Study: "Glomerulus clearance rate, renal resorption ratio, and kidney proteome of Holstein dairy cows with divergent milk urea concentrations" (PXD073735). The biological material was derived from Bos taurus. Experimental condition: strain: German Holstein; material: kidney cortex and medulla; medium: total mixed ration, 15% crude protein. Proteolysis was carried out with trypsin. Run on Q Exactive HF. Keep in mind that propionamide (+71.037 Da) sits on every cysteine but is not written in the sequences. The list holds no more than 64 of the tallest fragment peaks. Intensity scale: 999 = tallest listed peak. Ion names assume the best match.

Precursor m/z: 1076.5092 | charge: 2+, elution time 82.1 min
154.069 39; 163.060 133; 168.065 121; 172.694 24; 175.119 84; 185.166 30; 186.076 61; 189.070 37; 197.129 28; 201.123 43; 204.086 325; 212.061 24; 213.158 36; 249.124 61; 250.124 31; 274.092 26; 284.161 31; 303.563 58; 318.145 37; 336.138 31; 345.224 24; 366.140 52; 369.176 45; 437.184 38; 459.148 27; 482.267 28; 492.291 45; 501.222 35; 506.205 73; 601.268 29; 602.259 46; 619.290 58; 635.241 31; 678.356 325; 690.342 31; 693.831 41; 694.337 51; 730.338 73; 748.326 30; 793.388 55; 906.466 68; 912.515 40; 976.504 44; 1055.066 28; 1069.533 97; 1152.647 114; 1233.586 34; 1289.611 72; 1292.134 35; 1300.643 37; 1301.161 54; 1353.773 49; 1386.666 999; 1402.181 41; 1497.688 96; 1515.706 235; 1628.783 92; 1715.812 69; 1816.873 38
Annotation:
  175.119 y1
  345.224 y3
  492.291 y4
  678.356 y6
  793.388 y7
  906.466 y8
  1069.533 y9
  1289.611 y11
  1386.666 y12
  693.831 y12++
  1515.706 y13
  1628.783 y14
  1715.812 y15
  1816.873 y16
  189.070 b2
  336.138 b3
  437.184 b4
  1497.688 y13-H2O
  506.205 b5-H2O
  619.290 b6-H2O
  748.326 b7-H2O
  201.123 internal-SI
  249.124 internal-FT
  318.145 internal-PGY
  694.337 y12++ M+1
Suggested sequence: GMFTSIEPGYYLDGEFGIR (confidence 0.99)
Mods: none; Precursor error: +2.6 ppm; Protein match: Xaa-Pro aminopeptidase 2 (XPNPEP2, E1B735); Position in protein: 548-566; Species: Bos taurus; Neutral mass: 2151.004 Da